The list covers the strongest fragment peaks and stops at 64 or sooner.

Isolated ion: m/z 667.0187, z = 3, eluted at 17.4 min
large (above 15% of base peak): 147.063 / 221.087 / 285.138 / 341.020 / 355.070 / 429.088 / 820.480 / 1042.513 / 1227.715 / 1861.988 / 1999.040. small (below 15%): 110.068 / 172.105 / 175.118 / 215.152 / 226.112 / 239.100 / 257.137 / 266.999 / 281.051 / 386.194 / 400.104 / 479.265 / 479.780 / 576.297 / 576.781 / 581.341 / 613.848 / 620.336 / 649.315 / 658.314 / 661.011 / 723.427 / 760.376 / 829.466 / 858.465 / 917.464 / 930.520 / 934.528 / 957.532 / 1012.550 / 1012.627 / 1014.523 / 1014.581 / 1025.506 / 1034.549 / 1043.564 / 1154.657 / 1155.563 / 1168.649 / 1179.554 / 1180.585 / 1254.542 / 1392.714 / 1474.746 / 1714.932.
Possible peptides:
  HFTINFGPQHPAAHGVLR: 0.80
  HFTLNFGPQHPAAHGVLR: 0.10
The I/L forms fit the peaks equally well.
Ion assignments, assuming the first:
175.118 y1 +R
581.341 y5
723.427 y7 +AA
820.480 y8 +P
957.532 y9 +H
479.265 y9²⁺
620.336 y12²⁺ +GPQ
1714.932 y16
1861.988 y17 +F
285.138 b2 +HF
760.376 b6
1042.513 b9 +GPQ
1179.554 b10 +H
257.137 a2
661.011 precursor-H2O³⁺
1999.040 precursor

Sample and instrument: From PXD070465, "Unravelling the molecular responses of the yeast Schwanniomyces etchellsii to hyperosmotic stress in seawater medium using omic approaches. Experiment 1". Enzyme used for proteolysis: trypsin. The data come from TripleTOF 6600+.